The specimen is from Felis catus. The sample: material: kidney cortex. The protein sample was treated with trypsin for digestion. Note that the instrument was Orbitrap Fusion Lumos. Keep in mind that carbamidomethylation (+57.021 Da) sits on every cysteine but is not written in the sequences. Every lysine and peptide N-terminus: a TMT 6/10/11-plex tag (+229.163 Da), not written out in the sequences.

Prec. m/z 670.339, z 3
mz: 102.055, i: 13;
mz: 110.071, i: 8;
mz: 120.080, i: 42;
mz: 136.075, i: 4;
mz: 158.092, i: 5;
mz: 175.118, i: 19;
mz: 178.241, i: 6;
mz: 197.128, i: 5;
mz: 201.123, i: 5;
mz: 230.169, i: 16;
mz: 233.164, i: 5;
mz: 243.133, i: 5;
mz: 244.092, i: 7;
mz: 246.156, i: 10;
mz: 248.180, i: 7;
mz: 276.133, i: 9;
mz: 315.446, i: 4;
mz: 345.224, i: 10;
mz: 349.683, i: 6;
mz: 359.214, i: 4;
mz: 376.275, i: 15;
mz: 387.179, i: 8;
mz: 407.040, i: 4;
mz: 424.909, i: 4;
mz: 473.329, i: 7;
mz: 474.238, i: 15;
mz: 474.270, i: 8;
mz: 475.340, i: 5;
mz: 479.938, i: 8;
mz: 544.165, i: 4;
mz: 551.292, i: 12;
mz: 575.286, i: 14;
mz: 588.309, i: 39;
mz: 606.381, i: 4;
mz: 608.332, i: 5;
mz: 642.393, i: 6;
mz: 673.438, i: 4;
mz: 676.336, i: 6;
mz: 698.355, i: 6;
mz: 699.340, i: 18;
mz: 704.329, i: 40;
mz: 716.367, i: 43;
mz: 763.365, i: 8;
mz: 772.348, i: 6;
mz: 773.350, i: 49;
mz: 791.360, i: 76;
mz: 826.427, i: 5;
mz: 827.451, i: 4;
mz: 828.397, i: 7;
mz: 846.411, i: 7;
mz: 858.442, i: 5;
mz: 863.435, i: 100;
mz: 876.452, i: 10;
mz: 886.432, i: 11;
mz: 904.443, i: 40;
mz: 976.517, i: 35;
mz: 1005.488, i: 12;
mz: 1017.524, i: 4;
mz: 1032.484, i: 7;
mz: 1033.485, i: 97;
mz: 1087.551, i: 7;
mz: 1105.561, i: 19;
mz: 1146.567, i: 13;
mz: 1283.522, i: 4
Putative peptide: EDTESLEIFQNEVAR
Reliability: very strong
Mods: only the fixed ones | Monoisotopic mass: 2007.9952 Da | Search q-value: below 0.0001 | Protein match: Endoplasmic reticulum protein 44 (ERP44, A0ABI7X669) | Protein positions: 350-364 | Organism: Felis catus
Fragment matches: 102.055 imm(E) | 120.080 imm(F) | 158.092 y1-17 | 175.118 y1 | 201.123 int(SL) | 230.169 intact tag | 243.133 int(LE) | 244.092 int(NE) | 246.156 y2 | 276.133 int(FQ) | 345.224 y3 | 349.683 y6-18(2+) | 359.214 b1 | 474.238 b2 | 474.270 y4 | 575.286 b3 | 588.309 y5 | 676.336 a4 | 698.355 y6-18 | 699.340 y6-17 | 704.329 b4 | 716.367 y6 | 763.365 a5 | 773.350 b5-18 | 791.360 b5 | 846.411 y7-17 | 863.435 y7 | 876.452 a6 | 886.432 b6-18 | 904.443 b6 | 976.517 y8 | 1005.488 a7 | 1033.485 b7 | 1087.551 y9-18 | 1105.561 y9 | 1146.567 b8